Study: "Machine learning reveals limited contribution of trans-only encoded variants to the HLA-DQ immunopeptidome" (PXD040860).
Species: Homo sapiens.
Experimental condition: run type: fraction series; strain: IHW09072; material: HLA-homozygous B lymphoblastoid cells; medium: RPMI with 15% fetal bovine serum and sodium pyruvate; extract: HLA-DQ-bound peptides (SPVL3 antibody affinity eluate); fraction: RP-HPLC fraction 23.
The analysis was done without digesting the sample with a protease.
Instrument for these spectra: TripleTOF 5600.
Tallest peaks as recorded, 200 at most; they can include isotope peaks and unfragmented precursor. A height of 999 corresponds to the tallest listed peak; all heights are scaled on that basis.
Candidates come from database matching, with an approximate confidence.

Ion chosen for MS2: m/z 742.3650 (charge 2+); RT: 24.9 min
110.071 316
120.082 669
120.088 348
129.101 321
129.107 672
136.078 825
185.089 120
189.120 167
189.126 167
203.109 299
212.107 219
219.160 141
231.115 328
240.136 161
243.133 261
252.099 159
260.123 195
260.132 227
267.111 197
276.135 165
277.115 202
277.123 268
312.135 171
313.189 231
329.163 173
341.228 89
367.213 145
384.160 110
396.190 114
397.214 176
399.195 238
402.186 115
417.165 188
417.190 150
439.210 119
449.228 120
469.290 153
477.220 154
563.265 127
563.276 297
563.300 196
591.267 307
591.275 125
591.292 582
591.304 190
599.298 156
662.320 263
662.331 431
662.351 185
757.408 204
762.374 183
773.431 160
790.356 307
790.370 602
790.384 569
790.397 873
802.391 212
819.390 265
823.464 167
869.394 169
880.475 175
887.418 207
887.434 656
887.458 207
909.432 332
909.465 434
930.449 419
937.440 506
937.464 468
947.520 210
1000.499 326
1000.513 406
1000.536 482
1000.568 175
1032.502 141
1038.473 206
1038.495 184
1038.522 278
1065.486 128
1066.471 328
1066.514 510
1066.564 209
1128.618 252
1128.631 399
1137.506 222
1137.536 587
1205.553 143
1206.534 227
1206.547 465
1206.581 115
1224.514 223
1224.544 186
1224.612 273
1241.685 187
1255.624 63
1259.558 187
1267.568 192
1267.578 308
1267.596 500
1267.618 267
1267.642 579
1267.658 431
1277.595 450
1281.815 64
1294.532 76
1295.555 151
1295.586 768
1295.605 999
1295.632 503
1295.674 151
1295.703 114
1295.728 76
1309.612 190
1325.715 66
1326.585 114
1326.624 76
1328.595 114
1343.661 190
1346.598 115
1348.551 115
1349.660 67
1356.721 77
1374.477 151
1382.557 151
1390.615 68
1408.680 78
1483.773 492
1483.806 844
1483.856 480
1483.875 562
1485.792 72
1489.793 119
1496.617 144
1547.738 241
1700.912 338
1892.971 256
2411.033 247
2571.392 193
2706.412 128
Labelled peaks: 120.082 F immonium, 136.078 Y immonium, 189.126 y2, 312.135 b3-NH3, 329.163 b3, 563.300 a5, 591.292 b5, 662.331 b6, 790.384 b7, 909.465 a8, 937.464 b8, 1066.514 b9, 1137.536 b10, 1206.547 b11-H2O, 1224.544 b11, 1267.618 a12, 1277.595 b12-H2O, 1295.605 b12, 1408.680 b13
Plausible peptides:
1. GRDYVAQFEASALG | 99%
Molecular formula: C65H98N18O22; Calculated monoisotopic mass: 1482.7103 Da; Explained intensity: 22%; Bond coverage: 10 of 13; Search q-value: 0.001; Source protein: Apolipoprotein A-I (APOA1, P15497); Taxon: Bos taurus; Precursor neutral mass: 1482.715 Da; Stretches of unproven order: G1-D3, Y4-V5